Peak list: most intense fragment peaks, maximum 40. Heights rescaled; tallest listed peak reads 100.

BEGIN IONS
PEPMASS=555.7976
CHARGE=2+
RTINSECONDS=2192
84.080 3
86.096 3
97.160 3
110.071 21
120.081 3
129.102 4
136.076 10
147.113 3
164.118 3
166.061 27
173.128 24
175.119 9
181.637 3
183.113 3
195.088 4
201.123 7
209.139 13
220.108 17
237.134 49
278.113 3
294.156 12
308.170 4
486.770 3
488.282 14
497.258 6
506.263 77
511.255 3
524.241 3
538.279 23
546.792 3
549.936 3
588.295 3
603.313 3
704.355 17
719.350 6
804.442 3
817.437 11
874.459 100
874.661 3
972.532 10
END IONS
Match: VHGLTDIAER
Conf.: 0.99
Calculated mass: 1109.5829 Da
Matched intensity: 67%
Backbone bonds with an ion: 7 of 9
Order taken from the database: I7-E9
Peak assignments:
| m/z | ion |
|---|---|
| 86.096 | imm(L/I) |
| 110.071 | imm(H) |
| 175.119 | y1 |
| 195.088 | int(HG) |
| 209.139 | a2 |
| 237.134 | b2 |
| 294.156 | b3 |
| 308.170 | int(HGL) |
| 488.282 | y4 |
| 497.258 | y9-H2O²⁺ |
| 506.263 | y9²⁺ |
| 546.792 | prec-H2O²⁺ |
| 603.313 | y5 |
| 704.355 | y6 |
| 817.437 | y7 |
| 874.459 | y8 |

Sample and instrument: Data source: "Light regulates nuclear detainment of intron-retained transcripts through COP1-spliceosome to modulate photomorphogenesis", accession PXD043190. Organism: Arabidopsis thaliana. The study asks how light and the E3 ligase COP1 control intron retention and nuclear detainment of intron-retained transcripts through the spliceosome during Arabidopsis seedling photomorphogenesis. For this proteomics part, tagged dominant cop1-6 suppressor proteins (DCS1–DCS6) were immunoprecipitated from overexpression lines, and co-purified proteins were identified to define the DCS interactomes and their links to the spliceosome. Sample conditions: genotype: DCS2 overexpression (YFP tag); treatment: immunoprecipitation bait DCS2 (YFP tag). Proteins were digested with trypsin. MS2 spectra: HCD, acquired on Orbitrap Fusion.